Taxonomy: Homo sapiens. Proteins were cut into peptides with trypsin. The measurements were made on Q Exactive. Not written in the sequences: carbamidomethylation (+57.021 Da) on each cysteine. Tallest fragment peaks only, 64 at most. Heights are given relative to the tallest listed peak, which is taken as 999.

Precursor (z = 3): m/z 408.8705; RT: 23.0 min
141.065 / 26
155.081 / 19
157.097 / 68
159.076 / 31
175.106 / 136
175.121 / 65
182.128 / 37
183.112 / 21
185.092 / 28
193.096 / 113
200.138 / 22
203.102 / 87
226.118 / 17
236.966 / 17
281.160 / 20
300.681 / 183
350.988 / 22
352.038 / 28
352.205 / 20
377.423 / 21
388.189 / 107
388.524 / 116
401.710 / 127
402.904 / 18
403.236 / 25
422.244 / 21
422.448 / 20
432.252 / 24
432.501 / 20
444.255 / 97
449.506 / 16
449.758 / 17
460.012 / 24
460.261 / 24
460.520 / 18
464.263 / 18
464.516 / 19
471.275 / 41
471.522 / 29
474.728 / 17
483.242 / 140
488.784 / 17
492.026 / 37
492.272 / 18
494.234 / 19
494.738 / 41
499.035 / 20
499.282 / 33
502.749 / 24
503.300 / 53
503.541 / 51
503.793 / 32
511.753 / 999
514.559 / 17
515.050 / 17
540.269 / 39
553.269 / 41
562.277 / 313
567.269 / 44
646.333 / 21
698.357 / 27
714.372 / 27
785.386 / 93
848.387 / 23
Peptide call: TTGYSDRPTAR
Chance of being right: 99%
PTMs: none; Chemical formula: C50H81N17O19; Monoisotopic mass: 1223.5895 Da; Mass error: +0.2 ppm; Intensity explained: 62%; Backbone bonds with an ion: 7 of 10; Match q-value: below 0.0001; Protein match: ADP-ribosylation factor GTPase-activating protein 3 (ARFGAP3, Q9NP61); Protein positions: 393-403; Protein's organism: Homo sapiens; Observed mass: 1223.590 Da
Peak annotations:
| m/z | ion |
|---|---|
| 141.065 | internal TG-H2O |
| 159.076 | internal TG |
| 175.106 | a2 |
| 175.121 | y1 |
| 185.092 | b2-H2O |
| 203.102 | b2 |
| 300.681 | y5 2+ |
| 401.710 | y7 2+ |
| 444.255 | y4 |
| 474.728 | y8-NH3 2+ |
| 483.242 | y8 2+ |
| 502.749 | y9-H2O 2+ |
| 511.753 | y9 2+ |
| 553.269 | y10-H2O 2+ |
| 562.277 | y10 2+ |
| 698.357 | y6-NH3 |
| 785.386 | y7-NH3 |